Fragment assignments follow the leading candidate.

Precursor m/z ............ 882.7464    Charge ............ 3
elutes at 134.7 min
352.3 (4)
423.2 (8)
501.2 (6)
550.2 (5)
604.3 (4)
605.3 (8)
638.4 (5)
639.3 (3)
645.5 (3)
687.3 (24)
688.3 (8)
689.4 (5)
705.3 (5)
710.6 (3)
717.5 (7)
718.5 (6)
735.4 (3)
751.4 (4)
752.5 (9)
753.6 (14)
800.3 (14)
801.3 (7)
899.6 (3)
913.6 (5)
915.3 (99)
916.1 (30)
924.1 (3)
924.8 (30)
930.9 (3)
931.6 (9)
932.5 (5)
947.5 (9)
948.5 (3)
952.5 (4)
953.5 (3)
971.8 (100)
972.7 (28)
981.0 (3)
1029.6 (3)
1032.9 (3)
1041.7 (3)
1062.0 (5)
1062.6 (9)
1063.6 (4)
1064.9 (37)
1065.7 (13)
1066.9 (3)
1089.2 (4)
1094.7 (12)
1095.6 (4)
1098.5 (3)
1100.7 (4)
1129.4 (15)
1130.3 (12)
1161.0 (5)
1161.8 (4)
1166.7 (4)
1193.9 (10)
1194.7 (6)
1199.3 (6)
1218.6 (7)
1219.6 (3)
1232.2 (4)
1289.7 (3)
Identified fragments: y4 550.2, y5 687.3, y7 947.5, y8 1062.6, y9 1161.8, y10 1218.6, y11 1289.7, y11++ 645.5, y13++ 753.6, y16++ 915.3, y17++ 971.8, y18++ 1064.9, y20++ 1193.9, b5 705.3, b7 931.6, b4-H2O 501.2, b6-H2O 800.3, y19++ or b19++ 1129.4, y5 M+1 688.3, b6-H2O M+1 801.3, b7 M+1 932.5, y7 M+1 948.5, y8 M+1 1063.6, y10 M+1 1219.6
Best hit: EMEEWLLPLSEAGVDIFHC(+57.02)SQR [0.99]
Mods: carbamidomethylation on C19
Formula: C116H176N30O37S2
Calculated monoisotopic mass: 2645.2254 Da
Intensity explained: 59%
Bonds covered: 13 of 21
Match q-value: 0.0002
Observed mass: 2645.217 Da

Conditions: Recorded for this sample: organism: Bdellovibrio bacteriovorus; material: cells; extract: sucrose gradient top fraction (soluble cytosolic proteins); method: LTQ Orbitrap Velos, CID, 120 min stepped gradient. The sample was digested using trypsin. Note that fragmentation was by CID. Fragment m/z values are accurate only to about 0.5.